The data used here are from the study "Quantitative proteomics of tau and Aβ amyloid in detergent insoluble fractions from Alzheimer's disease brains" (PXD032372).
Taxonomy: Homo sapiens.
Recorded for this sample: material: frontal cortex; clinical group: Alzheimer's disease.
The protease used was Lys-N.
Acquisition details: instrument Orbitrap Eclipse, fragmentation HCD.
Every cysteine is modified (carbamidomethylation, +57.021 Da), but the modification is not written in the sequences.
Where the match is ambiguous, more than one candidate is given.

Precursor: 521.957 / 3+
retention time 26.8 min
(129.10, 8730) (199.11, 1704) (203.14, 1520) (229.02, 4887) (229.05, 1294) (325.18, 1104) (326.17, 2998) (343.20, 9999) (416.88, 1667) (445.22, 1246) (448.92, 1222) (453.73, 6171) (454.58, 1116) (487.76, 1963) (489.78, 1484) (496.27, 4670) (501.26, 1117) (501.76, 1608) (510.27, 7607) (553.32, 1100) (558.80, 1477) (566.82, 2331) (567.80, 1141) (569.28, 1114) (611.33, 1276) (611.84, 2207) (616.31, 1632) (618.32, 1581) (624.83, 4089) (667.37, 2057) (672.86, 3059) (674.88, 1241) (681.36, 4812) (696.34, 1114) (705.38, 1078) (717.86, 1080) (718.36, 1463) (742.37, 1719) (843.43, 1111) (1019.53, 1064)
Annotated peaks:
203.14,y2
611.33,y11^2
343.20,b3
567.80,b10^2
624.83,b11^2
681.36,b12^2
325.18,b3-18
326.17,b3-17
558.80,b10-18^2
616.31,b11-17^2
672.86,b12-17^2
705.38,internal PRKDAH
ID: KVDPRKDAHSNLLA, fairly confident
Monoisotopic mass: 1562.8529 Da; Backbone bonds with an ion: 4 of 13; Observed mass: 1562.849 Da